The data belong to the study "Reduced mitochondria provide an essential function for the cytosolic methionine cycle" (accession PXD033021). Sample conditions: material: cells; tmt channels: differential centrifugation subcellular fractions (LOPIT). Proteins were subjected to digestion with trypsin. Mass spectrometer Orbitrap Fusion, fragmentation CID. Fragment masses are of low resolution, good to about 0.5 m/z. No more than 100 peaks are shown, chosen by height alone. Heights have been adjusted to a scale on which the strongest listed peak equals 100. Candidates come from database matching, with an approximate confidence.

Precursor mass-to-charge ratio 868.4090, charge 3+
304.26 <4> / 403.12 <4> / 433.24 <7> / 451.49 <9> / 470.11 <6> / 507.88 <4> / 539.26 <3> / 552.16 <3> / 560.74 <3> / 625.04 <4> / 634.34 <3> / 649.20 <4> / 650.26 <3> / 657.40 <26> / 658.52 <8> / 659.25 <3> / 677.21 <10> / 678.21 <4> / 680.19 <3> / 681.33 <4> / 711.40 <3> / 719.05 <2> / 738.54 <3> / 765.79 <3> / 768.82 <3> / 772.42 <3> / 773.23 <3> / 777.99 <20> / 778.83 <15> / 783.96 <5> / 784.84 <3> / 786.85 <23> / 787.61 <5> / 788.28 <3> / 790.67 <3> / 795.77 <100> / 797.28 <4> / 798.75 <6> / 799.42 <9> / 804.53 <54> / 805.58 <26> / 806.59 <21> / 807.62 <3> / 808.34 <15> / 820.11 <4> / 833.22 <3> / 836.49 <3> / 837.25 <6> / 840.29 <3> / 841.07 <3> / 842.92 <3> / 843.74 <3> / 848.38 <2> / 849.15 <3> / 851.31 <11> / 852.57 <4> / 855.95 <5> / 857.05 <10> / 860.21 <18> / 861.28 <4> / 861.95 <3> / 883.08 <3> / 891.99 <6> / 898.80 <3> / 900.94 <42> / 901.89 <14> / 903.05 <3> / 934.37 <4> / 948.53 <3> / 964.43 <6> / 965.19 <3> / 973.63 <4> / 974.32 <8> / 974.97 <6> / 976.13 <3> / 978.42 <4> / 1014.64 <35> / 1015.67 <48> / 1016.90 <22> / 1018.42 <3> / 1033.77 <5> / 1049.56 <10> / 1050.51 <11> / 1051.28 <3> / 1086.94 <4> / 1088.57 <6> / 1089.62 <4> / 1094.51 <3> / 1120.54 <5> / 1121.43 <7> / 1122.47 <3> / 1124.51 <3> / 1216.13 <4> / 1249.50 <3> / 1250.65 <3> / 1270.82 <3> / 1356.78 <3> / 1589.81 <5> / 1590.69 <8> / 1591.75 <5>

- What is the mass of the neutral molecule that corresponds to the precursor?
  Applying (m/z − 1.00728) × 3 yields 2602.205 Da.

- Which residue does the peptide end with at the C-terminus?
  R (arginine).

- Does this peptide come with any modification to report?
  Yes, namely a TMT 6/10/11-plex tag on the N-terminus.

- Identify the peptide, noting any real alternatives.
  (+229.16)-GLWAFPLPDEQADQEDEEER, 99%

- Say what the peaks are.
  304.26  y2
433.24  y3
451.49  b6^2+
625.04  y10^2+
657.40  b4
658.52  b4 iso1
677.21  y5
678.21  y5 iso1
777.99  b12^2+
795.77  y13^2+
804.53  b5
805.58  b5 iso1
934.37  y7
974.32  y16^2+
1014.64  b7
1049.56  y8
1120.54  y9
1589.81  y13

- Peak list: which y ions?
  y2, y3, y5, y7, y8, y9, y10, y13 and y16.

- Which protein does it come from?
  Ribonuclease TUDOR 1 (PAPYR_394, A0ABQ8UVL2), residues 634 to 653.

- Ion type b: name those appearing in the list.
  b4, b5, b6, b7 and b12.